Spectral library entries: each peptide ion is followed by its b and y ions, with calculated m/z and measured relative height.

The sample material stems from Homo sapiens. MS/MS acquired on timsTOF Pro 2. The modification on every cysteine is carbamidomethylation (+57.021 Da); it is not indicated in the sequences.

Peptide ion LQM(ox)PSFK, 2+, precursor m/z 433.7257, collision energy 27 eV
242.150	26	b2
294.181	35	y2
381.213	32	y3
389.185	41	b3
478.266	100	y4
573.270	19	b5
625.301	79	y5
720.339	43	b6
753.360	54	y6

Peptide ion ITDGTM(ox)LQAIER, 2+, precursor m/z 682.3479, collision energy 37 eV
304.162	57	y2
387.187	66	b4
417.246	81	y3
488.235	73	b5
488.283	49	y4
616.341	69	y5
635.271	94	b6
729.425	89	y6
748.355	92	b7
876.413	67	b8
876.461	100	y7
947.450	70	b9
977.508	59	y8
1034.530	77	y9
1149.557	88	y10
1250.604	50	y11

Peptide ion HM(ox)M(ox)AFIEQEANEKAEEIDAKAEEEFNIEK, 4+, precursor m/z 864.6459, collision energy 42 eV
252.091	31	b4++
276.155	42	y2
389.239	55	y3
432.137	36	b3
503.174	62	b4
503.282	50	y4
554.761	58	y9++
575.239	77	b9++
610.757	74	b10++
618.809	91	y10++
650.242	33	b5
650.351	35	y5
654.328	100	y11++
763.327	88	b6
768.383	44	y13++
779.393	42	y6
831.866	53	b14++
892.369	69	b7
896.387	45	b15++
897.426	29	y15++
908.436	79	y7
932.944	46	y16++
960.909	51	b16++
1017.451	92	b17++
1020.428	72	b8
1037.479	88	y8
1061.513	69	y18++
1074.964	71	b18++
1108.516	36	y9
1110.483	52	b19++
1118.534	17	y19++
1149.470	50	b9
1154.053	66	y20++
1210.049	56	b21++
1218.574	32	y21++
1220.507	40	b10
1236.611	53	y10
1274.570	7	b22++
1307.648	18	y11
1347.125	65	y23++

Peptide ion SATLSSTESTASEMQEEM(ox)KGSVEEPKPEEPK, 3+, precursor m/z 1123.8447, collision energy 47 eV
373.208	79	y3
460.240	65	b5
648.320	52	b7
727.380	66	y13++
727.398	46	y6
777.362	20	b8
824.451	33	y7
864.395	10	b9
953.494	37	y8
1059.490	89	y18++
1123.511	41	b12
1124.011	100	y19++
1167.527	44	y20++
1209.020	25	b23++
1253.570	64	y22++
1297.086	43	y23++
1325.658	56	y12
1361.607	15	y24++
1499.163	36	y27++
1563.684	29	b29++